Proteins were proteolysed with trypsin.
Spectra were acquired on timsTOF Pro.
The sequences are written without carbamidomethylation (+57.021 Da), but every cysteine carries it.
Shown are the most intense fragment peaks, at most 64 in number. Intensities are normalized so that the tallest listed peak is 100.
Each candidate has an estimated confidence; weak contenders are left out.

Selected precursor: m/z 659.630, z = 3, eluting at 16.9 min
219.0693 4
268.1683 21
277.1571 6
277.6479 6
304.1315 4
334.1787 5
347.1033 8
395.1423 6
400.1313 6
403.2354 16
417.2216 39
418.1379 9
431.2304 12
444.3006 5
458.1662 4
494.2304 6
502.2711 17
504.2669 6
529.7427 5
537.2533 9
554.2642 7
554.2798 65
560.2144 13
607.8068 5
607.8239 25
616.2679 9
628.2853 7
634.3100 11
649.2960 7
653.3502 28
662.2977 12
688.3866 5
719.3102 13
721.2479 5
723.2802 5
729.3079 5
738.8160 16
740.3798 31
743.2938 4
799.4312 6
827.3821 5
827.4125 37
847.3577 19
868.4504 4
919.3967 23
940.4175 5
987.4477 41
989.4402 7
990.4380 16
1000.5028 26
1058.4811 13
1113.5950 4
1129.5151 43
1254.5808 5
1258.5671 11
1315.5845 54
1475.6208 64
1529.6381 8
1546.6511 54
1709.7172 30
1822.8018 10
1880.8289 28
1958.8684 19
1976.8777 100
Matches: {"PGLYACGEAACSSVHGANR": "99%"}
Molecular formula: C80H125N27O28S2; Theoretical neutral mass: 1975.8629 Da; Share of listed intensity explained: 76%; Bonds covered: 15 of 18; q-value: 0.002; Residues whose order the peaks leave open: G16-R19
Peak annotations: b_3 at 268.1683; int. LY at 277.1571; y_5^2+ at 277.6479; int. GLY at 334.1787; int. CGE at 347.1033; int. YAC at 395.1423; a_4 at 403.2354; y_4 at 417.2216; int. ACGE at 418.1379; b_4 at 431.2304; y_9^2+ at 494.2304; b_5 at 502.2711; y_10^2+ at 529.7427; y_5-17 at 537.2533; y_5 at 554.2798; y_13-18^2+ at 649.2960; y_6 at 653.3502; b_6 at 662.2977; b_7 at 719.3102; y_14-18^2+ at 729.3079; y_7 at 740.3798; y_8 at 827.4125; b_9 at 919.3967; y_18^2+ at 940.4175; y_9 at 987.4477; b_10 at 990.4380; y_10 at 1058.4811; y_11 at 1129.5151; y_12 at 1258.5671; y_13 at 1315.5845; y_14 at 1475.6208; y_15-17 at 1529.6381; y_15 at 1546.6511; y_16 at 1709.7172; y_17 at 1822.8018; p at 1976.8777